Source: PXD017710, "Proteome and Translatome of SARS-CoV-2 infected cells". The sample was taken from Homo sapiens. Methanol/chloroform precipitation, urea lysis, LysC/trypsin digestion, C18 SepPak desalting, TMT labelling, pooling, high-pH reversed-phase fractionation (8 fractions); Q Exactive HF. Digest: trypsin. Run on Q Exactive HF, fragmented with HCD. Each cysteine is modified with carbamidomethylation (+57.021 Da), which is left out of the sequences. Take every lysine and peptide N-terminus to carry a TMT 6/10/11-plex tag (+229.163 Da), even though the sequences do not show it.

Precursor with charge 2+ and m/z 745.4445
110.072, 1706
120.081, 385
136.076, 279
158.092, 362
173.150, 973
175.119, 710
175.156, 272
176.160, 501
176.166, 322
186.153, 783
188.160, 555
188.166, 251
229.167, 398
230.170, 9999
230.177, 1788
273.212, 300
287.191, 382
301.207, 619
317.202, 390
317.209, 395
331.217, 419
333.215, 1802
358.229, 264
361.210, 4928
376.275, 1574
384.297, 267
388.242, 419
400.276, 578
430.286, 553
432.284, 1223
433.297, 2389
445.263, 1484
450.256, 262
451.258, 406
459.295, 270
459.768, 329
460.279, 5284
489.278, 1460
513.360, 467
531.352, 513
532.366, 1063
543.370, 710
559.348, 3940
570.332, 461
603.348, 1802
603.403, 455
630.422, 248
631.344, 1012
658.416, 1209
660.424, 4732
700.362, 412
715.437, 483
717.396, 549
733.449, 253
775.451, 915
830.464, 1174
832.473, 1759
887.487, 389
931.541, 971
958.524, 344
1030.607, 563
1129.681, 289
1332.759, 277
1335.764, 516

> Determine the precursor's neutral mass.
The m/z less the proton mass (1.00728), all multiplied by 2, is 1488.874 Da.

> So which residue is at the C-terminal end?
Residue: lysine (K).

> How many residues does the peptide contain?
It contains 10 residues.

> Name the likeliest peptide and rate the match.
MLALGN[Deamidated]QVGK
Match probability: 0.99

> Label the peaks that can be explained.
intact tag: 230.170
b_1: 361.210
y_4: 660.424
y_2: 433.297
a_1: 333.215
y_6: 832.473
y_1: 376.275
b_4: 658.416
b_6: 830.464
y_3: 532.366
y_5: 775.451
b_5: 715.437
b_7: 958.524
y_9: 1129.681
a_4: 630.422

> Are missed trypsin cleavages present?
It has none.

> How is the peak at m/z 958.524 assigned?
What appears at m/z 958.524 is b_7, namely the first 7 residues (MLALGNQ), charge 1+.

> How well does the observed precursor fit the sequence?
Error in ppm: +0.3 (calculated m/z 745.4443).

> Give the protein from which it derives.
Polycomb protein EED (EED, O75530), residues 376 to 385.